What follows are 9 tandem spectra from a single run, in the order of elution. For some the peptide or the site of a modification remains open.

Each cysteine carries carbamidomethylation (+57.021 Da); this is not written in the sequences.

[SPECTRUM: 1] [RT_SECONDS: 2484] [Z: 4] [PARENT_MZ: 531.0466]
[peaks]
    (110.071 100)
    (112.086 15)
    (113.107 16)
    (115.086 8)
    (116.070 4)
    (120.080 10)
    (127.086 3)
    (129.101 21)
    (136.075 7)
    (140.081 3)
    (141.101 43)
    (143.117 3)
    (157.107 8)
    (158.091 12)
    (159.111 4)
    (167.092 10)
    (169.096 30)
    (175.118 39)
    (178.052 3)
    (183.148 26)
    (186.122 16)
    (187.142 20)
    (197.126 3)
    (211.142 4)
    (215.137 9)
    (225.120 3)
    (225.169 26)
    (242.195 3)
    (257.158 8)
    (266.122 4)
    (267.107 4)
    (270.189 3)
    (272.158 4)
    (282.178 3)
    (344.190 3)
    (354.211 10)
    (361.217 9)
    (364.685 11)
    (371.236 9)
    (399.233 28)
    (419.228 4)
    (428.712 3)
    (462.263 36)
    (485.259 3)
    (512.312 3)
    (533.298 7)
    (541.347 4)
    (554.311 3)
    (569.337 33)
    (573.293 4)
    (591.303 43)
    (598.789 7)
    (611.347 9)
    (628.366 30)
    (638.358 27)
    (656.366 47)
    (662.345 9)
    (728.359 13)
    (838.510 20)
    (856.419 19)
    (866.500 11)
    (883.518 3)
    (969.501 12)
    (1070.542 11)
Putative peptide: unidentified

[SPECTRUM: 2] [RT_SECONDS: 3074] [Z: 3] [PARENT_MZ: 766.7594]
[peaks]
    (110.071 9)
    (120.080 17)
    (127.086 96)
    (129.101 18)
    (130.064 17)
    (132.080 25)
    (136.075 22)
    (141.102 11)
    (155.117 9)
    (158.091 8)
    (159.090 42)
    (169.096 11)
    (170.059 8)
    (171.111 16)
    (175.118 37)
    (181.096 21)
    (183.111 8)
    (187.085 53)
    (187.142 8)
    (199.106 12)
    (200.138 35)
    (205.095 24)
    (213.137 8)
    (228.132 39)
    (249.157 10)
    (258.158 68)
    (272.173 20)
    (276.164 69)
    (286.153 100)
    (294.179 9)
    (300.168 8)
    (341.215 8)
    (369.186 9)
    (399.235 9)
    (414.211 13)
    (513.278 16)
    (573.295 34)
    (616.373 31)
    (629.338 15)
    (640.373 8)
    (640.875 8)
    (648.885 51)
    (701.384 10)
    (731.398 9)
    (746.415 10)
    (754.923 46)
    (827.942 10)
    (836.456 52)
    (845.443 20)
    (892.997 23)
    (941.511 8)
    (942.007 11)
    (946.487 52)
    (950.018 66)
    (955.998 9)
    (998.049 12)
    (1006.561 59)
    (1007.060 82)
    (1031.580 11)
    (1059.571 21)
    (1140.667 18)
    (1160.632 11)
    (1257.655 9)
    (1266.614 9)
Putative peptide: VWINIYPDRPLTKKPAETR isolated at M+1, 99%
Calculated mass: 2296.2692 Da | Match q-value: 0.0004 | Protein: Large ribosomal subunit protein uL16 (rplP, Q9L0D3) | Residues: 64-82
Annotated peaks:
b2+ 286.153
y17++ M+1 1007.060
y2+ 276.164
a2+ 258.158
y16++ 950.018
y17++ 1006.561
y14++ 836.456
y11++ 648.885
y13++ 754.923
imm(W) 159.090
internal IN 228.132
y1+ 175.118
internal IN-CO 200.138
y5+ 573.295
y15++ 892.997
imm(Y) 136.075
internal WI-CO 272.173
y10+ 1140.667
b4+ 513.278
internal WIN 414.211
y17-NH3++ 998.049
internal PA-CO 141.102
y16-NH3++ M+1 942.007
internal PA 169.096
y13-NH3++ 746.415
y6+ 701.384
y14-NH3++ 827.942
internal PDR 369.186
b3+ 399.235
y11-NH3++ M+1 640.875
y11-NH3++ 640.373
y1-NH3+ 158.091
internal WI 300.168
y16-NH3++ 941.511
internal INI 341.215

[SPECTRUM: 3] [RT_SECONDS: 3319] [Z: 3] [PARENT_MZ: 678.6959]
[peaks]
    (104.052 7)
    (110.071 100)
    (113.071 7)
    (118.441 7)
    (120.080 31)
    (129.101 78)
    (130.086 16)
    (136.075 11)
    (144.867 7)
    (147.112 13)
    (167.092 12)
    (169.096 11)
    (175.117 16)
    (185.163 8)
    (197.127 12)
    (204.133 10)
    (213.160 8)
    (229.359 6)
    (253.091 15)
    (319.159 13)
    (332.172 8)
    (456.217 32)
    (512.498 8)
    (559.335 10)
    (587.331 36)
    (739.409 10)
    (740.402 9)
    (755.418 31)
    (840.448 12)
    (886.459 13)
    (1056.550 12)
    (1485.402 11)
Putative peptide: RSMIVPAMLGHTIAVHN(+0.98)GK isolated at M+1, 90%
Calculated mass: 2032.0710 Da | Protein: Small ribosomal subunit protein uS19 (rpsS, Q9L0D6) | Residues: 37-55
Annotated peaks:
imm(H) 110.071
y1-H2O+ 129.101
b5+ 587.331
y4+ 456.217
b7+ 755.418
y1-NH3+ 130.086
internal HN(+0.98) 253.091
y1+ 147.112
y3+ 319.159
b8+ 886.459
internal VP 197.127
y8+ 840.448
internal PA 169.096
a5+ 559.335
y2+ 204.133
y7+ 739.409
internal IV-CO 185.163
internal IV 213.160
imm(M) 104.052

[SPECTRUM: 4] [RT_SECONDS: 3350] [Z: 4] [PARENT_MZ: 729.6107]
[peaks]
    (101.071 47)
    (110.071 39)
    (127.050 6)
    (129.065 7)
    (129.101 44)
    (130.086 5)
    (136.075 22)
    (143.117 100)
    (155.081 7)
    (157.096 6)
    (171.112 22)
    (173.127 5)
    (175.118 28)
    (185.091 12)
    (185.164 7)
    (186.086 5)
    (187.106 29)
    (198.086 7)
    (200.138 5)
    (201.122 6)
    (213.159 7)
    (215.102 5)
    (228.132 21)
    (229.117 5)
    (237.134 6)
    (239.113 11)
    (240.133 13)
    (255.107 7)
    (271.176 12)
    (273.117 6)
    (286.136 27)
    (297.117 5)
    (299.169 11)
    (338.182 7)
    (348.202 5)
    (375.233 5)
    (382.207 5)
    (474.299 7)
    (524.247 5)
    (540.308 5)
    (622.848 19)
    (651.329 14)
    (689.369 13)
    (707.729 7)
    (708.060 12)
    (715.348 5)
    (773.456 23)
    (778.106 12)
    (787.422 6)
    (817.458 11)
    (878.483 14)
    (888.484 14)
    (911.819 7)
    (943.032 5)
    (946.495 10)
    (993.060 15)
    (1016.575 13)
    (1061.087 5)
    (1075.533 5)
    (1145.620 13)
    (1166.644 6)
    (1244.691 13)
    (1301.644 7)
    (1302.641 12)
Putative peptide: GIDVEGVTHVINYQSPEEEKTYLHR isolated at M+2, 75%; else GIDVEGVTHVIN(+0.98)YQSPEEEKTYLHR isolated at M+1, 10%
Protein: RNA helicase (SCO5166, Q9FBJ2) | Residues: 289-313
Annotated peaks, taking the likeliest candidate:
a2+ 143.117
imm(Q) 101.071
imm(H) 110.071
y1+ 175.118
b3+ 286.136
b2+ 171.112
imm(Y) 136.075
y10++ 651.329
y5+ 689.369
y10+ M+1 1302.641
y6+ 817.458
y7+ 946.495
internal VTH 338.182
y10+ 1301.644
y8+ 1075.533

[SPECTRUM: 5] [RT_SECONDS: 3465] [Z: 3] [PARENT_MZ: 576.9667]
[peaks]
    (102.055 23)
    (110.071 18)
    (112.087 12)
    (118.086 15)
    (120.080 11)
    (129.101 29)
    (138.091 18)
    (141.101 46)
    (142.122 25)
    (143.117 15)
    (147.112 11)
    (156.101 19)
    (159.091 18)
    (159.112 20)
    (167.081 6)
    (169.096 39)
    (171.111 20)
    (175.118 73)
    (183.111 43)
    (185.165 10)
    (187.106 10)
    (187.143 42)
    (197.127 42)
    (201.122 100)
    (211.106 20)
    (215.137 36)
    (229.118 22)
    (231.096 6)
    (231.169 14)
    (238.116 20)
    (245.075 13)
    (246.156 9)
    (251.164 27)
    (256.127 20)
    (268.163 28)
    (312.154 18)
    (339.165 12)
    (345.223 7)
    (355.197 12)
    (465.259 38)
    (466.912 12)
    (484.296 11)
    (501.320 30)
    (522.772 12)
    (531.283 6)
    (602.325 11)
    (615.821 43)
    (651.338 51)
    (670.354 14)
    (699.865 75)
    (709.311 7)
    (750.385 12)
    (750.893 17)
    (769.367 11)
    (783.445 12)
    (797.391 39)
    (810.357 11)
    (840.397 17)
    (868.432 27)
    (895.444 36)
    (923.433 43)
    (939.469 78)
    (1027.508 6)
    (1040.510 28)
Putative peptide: EVTPASVDELADAVRR isolated at M+1, 99%
Calculated mass: 1726.8850 Da | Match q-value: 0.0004 | Protein: FAD-dependent oxidoreductase (SCO5857, O50531) | Residues: 32-47
Annotated peaks:
a2+ 201.122
y13++ 699.865
y1+ 175.118
y12++ 651.338
y11++ 615.821
y8++ 465.259
y4+ 501.320
y4++ 251.164
a1+ 102.055
b2+ 229.118
internal PAS-H2O 238.116
internal PAS 256.127
b2-H2O+ 211.106
b3-H2O+ 312.154
y14++ M+1 750.893
y6-NH3+ 670.354
internal PASV 355.197
imm(R-NH3) 112.087
y14++ 750.385
y9++ 522.772
y13+++ 466.912
y7-NH3+ 783.445
y4-NH3+ 484.296
y9-NH3+ 1027.508

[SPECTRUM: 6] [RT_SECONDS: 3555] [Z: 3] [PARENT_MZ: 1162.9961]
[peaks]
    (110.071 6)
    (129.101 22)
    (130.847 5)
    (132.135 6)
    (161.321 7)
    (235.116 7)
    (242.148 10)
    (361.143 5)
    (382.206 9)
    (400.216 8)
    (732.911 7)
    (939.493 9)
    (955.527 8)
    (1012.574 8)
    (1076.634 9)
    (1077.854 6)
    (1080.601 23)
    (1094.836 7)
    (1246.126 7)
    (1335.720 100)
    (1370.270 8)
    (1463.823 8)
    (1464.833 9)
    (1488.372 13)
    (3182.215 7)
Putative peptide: IQGTIPHPIQGEKAAGVVLLKPASPGTGVIAGGPVR isolated at M+1, 60%
Annotated peaks:
y15+ 1335.720
y12+ 1080.601
b2+ 242.148
y16+ M+1 1464.833
b4-H2O+ 382.206
b19++ 955.527
y29++ 1370.270
b4+ 400.216
y16+ 1463.823
internal PH 235.116
imm(H) 110.071

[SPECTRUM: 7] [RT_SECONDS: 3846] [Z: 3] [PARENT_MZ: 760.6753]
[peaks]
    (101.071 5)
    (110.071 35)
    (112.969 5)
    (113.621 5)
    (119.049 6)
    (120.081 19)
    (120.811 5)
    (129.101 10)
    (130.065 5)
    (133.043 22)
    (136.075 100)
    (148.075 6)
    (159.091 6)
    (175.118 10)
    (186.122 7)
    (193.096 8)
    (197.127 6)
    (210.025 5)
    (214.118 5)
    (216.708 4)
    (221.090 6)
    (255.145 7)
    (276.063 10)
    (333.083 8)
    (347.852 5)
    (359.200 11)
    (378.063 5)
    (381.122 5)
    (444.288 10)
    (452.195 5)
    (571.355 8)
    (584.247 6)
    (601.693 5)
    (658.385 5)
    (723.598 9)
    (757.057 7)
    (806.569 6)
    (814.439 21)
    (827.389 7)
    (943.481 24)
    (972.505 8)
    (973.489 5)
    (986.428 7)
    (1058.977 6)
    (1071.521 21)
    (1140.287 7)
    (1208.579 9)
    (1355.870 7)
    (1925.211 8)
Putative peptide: YGCDIEFWHQEGGELVSPR isolated at M+1, 90%
Calculated mass: 2278.0113 Da | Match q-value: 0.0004 | Protein: Exopolysaccharide phosphotransferase SCO2594 (SCO2594, Q9L1I2) | Residues: 199-217
Annotated peaks:
imm(Y) 136.075
imm(H) 110.071
y9+ 943.481
imm(C(cam)) 133.043
y8+ 814.439
y10+ 1071.521
imm(F) 120.081
y3+ 359.200
internal CD 276.063
y1+ 175.118
y11+ 1208.579
a2+ 193.096
y5+ 571.355
internal GCD 333.083
y2-NH3+ 255.145
y14-NH3++ 827.389
imm(W) 159.091
b2+ 221.090
imm(Q) 101.071
b3+ 381.122

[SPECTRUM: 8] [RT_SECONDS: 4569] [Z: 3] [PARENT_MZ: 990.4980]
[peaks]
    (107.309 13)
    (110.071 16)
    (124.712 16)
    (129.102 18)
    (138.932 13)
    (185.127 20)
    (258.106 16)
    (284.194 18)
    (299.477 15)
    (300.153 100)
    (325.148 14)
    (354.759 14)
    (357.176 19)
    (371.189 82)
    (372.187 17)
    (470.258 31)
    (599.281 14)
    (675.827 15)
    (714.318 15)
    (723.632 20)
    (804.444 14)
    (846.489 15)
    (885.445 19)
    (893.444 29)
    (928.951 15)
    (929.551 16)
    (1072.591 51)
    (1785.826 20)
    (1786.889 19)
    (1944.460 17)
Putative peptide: ADIAVLEEQAAAPSLWDDPEAAQKITSK isolated at M+2, 60%
Annotated peaks:
b3+ 300.153
b4+ 371.189
y10+ 1072.591
b5+ 470.258
y16++ 893.444
internal IA 185.127
internal IAV 284.194
y1-H2O+ 129.102
internal EQ 258.106
y8+ 846.489

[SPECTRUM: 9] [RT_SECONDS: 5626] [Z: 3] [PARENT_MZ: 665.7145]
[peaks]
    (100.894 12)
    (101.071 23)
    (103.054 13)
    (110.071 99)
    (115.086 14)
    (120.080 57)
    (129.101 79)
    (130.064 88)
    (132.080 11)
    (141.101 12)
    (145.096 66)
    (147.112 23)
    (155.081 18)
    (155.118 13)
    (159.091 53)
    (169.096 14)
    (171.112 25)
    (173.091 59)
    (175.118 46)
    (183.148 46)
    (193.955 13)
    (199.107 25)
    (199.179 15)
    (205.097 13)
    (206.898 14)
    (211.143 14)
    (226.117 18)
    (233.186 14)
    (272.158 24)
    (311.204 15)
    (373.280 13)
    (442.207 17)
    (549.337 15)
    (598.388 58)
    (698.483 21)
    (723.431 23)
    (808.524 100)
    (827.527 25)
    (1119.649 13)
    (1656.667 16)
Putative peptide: TAVATLSPTGWTPIGPALLK isolated at M+1, 90%
Calculated mass: 1993.1248 Da | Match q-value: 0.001 | Protein: Secreted protein (SCO6225, O86590) | Residues: 119-138
Annotated peaks:
y8+ 808.524
y1-H2O+ 129.101
a2+ 145.096
b2+ 173.091
y6+ 598.388
imm(W) 159.091
b3+ 272.158
y1+ 147.112
b2-H2O+ 155.081
internal GPA 226.117
internal PTGW 442.207
internal PIGPAL 549.337
y3+ 373.280

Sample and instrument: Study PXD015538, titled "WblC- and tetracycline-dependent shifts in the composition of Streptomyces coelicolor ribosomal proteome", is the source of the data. Species sampled: Streptomyces coelicolor A3(2). Experimental condition: strain: A3(2); material: 70S ribosome fraction; genotype: wild type; treatment: untreated. Cleaved with trypsin. Measured on Q Exactive (HCD).